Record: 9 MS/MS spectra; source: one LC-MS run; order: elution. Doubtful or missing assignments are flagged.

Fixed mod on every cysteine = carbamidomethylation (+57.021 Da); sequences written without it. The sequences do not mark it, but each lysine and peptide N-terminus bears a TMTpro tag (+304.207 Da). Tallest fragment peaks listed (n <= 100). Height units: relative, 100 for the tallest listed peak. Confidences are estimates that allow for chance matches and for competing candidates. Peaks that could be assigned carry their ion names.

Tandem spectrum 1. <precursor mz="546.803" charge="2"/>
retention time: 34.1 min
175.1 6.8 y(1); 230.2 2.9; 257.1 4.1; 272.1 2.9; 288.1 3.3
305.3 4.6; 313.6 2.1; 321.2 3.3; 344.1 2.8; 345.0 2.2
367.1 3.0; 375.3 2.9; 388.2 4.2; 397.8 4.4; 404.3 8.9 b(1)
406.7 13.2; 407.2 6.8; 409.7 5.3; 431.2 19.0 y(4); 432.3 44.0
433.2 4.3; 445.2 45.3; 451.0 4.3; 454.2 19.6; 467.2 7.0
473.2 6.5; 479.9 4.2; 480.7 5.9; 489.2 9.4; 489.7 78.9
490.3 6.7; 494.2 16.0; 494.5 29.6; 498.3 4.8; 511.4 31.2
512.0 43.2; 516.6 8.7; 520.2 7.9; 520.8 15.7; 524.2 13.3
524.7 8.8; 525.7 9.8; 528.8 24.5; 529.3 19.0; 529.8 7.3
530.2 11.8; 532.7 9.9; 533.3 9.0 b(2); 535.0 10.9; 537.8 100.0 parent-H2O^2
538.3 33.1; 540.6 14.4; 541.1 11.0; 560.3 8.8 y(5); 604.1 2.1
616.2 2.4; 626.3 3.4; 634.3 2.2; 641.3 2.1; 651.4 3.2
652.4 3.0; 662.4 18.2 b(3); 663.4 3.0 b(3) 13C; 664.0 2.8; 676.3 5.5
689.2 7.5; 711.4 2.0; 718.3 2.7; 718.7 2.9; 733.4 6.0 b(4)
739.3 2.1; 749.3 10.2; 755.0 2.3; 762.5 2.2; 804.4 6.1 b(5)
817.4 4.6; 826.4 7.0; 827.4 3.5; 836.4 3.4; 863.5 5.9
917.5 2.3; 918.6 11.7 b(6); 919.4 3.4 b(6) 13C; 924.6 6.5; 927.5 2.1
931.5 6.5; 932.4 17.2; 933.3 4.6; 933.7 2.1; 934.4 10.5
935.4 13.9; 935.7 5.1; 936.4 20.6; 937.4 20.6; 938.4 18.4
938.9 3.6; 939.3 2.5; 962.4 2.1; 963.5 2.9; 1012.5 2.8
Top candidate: VEEAANR
Estimated probability: 75%
Runners-up: another sequence or form [25%]

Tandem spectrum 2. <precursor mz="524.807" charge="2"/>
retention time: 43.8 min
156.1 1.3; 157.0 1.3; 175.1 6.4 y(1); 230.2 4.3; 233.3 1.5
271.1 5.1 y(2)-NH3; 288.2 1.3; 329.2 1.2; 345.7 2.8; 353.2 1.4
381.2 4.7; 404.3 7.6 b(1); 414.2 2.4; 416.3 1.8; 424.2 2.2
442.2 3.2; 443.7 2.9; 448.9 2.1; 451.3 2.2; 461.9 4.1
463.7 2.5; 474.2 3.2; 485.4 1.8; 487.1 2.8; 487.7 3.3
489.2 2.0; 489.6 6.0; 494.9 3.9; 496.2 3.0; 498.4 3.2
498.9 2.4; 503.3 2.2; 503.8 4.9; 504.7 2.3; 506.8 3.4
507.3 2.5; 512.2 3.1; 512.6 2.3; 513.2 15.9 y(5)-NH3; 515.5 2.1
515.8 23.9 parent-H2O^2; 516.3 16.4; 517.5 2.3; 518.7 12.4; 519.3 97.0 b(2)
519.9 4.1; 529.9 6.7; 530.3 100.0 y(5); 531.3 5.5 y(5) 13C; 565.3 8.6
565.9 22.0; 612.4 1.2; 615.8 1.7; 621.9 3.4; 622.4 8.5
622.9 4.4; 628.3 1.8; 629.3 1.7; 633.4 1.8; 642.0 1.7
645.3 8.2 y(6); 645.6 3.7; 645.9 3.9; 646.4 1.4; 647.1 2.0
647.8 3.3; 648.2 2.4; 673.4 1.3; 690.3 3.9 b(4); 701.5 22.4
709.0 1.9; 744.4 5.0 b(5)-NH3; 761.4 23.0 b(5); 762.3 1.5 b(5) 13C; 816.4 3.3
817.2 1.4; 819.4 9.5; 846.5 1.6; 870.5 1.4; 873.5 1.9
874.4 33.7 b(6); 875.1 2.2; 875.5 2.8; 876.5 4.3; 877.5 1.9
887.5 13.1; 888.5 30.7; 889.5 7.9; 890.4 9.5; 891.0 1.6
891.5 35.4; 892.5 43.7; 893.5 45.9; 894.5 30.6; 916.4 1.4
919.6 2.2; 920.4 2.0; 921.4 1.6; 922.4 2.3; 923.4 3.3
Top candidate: VDNGALR
Estimated probability: 80%
Runners-up: another sequence or form [20%]

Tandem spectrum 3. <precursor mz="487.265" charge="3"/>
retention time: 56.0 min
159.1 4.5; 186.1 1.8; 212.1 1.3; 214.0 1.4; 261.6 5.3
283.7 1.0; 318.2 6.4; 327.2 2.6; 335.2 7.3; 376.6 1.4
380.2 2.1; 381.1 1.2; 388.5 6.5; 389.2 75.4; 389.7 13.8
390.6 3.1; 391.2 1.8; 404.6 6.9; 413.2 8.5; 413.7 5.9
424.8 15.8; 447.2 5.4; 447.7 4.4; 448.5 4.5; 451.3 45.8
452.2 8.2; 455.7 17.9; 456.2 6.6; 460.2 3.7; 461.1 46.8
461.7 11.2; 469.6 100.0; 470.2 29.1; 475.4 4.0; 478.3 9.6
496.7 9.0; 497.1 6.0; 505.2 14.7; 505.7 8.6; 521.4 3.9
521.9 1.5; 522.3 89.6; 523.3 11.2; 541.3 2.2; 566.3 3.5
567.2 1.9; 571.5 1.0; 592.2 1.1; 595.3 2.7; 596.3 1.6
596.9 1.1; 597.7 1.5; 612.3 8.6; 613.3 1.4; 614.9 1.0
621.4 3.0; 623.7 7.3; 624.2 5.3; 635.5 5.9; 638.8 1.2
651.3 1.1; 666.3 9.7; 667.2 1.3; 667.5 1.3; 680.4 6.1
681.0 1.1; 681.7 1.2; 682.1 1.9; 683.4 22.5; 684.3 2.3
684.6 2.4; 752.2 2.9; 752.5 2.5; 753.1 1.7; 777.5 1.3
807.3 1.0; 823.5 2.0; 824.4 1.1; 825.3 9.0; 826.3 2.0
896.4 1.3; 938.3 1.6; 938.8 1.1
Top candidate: none found

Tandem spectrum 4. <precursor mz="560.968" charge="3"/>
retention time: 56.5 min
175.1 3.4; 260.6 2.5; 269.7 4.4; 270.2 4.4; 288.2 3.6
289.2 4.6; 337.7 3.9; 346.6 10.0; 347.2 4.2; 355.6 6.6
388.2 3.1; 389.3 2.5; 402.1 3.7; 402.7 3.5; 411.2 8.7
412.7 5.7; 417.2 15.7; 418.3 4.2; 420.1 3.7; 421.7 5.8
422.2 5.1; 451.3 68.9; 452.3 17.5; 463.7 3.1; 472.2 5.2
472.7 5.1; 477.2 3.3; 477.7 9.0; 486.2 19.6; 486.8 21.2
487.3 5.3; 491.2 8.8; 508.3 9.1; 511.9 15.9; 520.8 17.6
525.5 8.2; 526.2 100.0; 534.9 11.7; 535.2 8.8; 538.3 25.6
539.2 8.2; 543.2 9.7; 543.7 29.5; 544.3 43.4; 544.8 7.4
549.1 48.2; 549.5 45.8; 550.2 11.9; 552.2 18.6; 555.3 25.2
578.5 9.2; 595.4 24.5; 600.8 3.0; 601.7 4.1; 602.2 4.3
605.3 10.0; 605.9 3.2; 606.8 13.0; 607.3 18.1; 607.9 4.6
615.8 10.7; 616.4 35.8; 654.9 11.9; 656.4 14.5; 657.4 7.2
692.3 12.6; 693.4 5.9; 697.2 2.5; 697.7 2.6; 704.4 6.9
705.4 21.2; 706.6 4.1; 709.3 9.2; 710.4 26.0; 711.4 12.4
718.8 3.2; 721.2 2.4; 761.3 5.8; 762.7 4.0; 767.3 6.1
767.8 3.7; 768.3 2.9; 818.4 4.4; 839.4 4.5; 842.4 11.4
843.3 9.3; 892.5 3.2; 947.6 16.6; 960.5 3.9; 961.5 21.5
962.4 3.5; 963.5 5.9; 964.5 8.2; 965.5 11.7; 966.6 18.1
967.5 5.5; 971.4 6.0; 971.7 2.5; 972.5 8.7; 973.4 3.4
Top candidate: no reliable match

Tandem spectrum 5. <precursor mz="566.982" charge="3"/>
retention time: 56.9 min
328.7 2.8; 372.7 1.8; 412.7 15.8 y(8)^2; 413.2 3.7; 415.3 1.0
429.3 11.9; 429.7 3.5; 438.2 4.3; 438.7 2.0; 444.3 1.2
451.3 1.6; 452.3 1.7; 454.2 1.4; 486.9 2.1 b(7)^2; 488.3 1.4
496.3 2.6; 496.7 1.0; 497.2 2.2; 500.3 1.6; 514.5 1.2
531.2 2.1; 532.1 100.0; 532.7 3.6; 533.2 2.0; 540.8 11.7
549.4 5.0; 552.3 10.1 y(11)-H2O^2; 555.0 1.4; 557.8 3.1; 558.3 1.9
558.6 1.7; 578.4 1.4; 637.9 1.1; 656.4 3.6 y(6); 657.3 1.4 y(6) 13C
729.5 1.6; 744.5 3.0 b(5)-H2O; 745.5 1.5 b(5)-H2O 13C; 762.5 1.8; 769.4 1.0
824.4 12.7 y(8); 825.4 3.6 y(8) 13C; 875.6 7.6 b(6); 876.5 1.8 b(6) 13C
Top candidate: ATTPSIPAPATPDR
Estimated probability: 70%
Runners-up: another sequence or form [30%]

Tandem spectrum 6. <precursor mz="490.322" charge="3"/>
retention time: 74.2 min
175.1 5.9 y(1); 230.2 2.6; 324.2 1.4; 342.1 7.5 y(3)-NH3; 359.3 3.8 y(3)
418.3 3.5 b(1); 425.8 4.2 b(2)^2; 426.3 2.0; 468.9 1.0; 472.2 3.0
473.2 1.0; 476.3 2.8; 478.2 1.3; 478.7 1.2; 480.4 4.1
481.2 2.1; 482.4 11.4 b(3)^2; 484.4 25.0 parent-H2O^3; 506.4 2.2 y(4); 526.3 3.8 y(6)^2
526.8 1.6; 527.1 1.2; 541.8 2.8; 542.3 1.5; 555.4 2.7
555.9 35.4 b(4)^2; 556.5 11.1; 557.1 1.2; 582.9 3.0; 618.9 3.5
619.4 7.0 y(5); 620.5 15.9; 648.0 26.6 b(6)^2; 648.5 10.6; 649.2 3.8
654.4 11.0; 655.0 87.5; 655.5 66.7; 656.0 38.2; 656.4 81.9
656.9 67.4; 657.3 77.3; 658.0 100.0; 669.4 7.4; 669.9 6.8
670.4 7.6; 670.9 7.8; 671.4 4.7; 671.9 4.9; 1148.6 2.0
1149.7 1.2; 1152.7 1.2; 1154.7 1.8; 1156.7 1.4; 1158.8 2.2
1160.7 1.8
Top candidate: LKLFPSR
Estimated probability: 80%
Runners-up: another sequence or form [20%]

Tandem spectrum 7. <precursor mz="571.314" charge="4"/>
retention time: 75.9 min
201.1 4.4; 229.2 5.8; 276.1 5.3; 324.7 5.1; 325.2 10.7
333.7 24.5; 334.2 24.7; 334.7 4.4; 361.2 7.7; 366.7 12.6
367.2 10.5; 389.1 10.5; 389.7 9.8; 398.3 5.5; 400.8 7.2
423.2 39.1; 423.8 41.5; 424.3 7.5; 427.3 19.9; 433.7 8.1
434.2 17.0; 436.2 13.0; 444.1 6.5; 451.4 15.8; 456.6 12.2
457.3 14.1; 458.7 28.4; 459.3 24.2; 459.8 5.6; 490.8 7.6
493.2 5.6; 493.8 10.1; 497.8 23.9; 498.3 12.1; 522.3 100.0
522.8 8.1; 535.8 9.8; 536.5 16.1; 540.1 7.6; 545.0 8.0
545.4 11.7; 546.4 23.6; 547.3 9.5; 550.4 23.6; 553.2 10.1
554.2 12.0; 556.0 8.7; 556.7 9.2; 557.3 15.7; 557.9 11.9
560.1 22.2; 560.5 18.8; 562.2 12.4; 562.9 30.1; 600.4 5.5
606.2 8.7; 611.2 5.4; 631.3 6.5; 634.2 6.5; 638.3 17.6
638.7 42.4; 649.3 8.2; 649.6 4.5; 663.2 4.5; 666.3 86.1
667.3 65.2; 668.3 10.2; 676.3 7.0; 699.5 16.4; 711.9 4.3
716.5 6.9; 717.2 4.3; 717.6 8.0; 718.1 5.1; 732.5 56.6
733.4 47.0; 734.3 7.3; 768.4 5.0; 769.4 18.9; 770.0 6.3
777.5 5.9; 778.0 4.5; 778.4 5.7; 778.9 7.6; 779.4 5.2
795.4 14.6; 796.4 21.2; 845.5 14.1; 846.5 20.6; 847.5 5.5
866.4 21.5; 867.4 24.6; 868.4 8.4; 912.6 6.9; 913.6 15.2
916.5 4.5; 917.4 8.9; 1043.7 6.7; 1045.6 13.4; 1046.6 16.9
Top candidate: no confident match

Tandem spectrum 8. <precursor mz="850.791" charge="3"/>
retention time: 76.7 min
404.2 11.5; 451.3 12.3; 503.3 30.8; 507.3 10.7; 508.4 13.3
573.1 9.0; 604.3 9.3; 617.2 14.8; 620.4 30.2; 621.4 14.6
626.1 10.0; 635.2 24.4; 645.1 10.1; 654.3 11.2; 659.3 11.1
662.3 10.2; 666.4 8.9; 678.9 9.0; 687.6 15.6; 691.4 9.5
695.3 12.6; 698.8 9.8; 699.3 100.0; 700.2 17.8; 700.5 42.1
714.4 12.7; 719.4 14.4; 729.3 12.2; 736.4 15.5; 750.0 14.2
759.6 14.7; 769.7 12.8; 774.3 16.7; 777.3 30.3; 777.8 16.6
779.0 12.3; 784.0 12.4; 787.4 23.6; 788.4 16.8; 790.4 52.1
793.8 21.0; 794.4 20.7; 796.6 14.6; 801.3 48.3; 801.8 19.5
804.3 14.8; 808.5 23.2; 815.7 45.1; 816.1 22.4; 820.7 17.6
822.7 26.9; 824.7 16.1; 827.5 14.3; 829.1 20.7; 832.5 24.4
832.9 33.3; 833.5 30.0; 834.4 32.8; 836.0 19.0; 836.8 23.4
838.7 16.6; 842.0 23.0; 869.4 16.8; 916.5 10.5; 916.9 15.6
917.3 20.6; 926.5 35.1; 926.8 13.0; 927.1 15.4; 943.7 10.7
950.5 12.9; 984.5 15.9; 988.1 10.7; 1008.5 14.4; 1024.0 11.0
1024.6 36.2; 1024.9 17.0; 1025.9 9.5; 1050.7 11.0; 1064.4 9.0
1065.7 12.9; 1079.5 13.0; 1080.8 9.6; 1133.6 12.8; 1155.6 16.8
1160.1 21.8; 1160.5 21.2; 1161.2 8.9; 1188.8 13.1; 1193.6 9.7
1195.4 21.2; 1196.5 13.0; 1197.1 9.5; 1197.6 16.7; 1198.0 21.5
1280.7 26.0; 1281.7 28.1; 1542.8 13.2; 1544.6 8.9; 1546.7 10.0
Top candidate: none found

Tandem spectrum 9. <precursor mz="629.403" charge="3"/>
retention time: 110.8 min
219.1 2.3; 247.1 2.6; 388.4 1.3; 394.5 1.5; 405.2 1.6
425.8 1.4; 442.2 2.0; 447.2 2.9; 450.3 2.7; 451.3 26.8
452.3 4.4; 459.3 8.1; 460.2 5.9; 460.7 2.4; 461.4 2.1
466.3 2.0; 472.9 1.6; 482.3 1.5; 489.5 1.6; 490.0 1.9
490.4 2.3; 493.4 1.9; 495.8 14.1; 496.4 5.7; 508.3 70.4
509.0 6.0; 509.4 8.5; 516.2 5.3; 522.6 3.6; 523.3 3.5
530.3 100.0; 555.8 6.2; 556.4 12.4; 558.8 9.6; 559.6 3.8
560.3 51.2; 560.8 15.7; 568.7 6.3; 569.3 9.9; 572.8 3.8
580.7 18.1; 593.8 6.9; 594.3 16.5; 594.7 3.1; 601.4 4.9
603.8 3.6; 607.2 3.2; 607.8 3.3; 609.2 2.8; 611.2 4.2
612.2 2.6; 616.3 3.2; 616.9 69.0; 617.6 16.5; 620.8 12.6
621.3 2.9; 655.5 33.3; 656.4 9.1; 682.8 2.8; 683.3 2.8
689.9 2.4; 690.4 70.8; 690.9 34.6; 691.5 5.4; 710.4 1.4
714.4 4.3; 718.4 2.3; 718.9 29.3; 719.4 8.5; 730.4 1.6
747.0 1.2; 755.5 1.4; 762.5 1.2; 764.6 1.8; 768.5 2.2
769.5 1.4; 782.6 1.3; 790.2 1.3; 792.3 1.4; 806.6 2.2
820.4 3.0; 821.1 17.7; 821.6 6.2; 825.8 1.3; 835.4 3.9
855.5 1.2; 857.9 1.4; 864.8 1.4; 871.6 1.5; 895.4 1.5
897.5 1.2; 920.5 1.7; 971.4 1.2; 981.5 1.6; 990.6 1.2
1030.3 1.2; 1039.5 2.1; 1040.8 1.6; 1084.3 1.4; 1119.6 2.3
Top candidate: no confident match

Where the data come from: Sampled organism(s): Streptomyces formicae. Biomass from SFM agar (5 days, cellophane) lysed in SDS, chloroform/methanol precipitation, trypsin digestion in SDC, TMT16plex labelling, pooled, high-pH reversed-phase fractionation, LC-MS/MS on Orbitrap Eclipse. Recorded for this sample: material: whole-cell biomass; medium: SFM agar; time: 5 days growth. The proteins had been digested by trypsin. Acquired on Orbitrap Eclipse with CID. Fragment tolerance: 0.5 m/z.